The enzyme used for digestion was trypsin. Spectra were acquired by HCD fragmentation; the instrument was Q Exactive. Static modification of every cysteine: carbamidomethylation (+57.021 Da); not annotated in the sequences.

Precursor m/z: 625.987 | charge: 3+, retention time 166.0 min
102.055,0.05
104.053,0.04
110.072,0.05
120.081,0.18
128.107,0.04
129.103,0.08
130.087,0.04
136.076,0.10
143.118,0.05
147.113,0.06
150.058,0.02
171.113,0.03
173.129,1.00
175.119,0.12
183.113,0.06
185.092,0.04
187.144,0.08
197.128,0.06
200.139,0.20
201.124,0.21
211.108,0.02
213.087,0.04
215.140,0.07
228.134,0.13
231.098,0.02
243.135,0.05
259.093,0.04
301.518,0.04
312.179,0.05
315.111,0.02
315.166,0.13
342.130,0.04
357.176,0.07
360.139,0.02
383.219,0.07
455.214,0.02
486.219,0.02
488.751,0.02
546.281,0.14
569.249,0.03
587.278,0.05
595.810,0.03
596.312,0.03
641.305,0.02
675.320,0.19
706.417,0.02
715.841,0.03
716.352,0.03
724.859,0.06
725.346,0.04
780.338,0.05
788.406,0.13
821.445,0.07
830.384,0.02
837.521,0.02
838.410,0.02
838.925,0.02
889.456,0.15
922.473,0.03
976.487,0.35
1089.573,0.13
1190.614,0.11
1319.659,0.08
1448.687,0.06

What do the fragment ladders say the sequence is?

The neutral mass calculated from the precursor m/z 625.987 and charge 3+ is 1874.939 Da.

y ladder, starting at 19.018 for water plus a proton, read from the C-terminus:
y1 175.119: +156.101 = R
y2 312.179: +137.060 = H
y3 383.219: +71.040 = A
y4 546.281: +163.062 = Y
y5 675.320: +129.039 = E
y6 788.406: +113.086 = L/I
y7 889.456: +101.050 = T
y8 976.487: +87.031 = S
y9 1089.573: +113.086 = L/I
y10 1190.614: +101.041 = T
y11 1319.659: +129.045 = E
y12 1448.687: +129.028 = E
What is left from the last y ion to MH+: 427.26 = an unread stretch

b fragments, read from the N-terminus, starting with one proton (1.007):
b2 201.124: +200.117 = a gap that could be L/I + S, or T + V
b3 315.166: +114.042 = N

Between the cleavages of b 315.166 and y 1448.687, by the precursor mass: 113.10 = L/I

These singly charged ions give only part of the sequence: <gap 200.117>NLEETLSTLEYAHR. Read L as L or I.

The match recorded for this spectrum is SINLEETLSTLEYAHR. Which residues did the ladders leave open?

SI accounts for the 200.117 gap (calc. 200.116).
Calculated mass 1874.937 Da; observed 1874.939 Da.

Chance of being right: 0.95
Fragment annotation: 175.119 [y1], 312.179 [y2], 383.219 [y3], 546.281 [y4], 675.320 [y5], 788.406 [y6], 889.456 [y7], 976.487 [y8], 488.751 [y8++], 1089.573 [y9], 1190.614 [y10], 595.810 [y10++], 1319.659 [y11], 1448.687 [y12], 724.859 [y12++], 838.410 [y14++], 201.124 [b2], 315.166 [b3], 715.841 [y12-H2O++], 716.352 [y12-NH3++], 183.113 [b2-H2O], 173.129 [a2], 187.144 [internal TL-CO], 197.128 [internal TL-H2O], 200.139 [internal IN-CO], 213.087 [internal ET-H2O], 215.140 [internal TL], 228.134 [internal IN], 231.098 [internal ET], 243.135 [internal LE], 259.093 [internal EE], 342.130 [internal EET-H2O], 357.176 [internal NLE], 360.139 [internal EET], 486.219 [internal NLEE], 102.055 [immonium E], 110.072 [immonium H], 136.076 [immonium Y], 596.312 [y10++ 13C]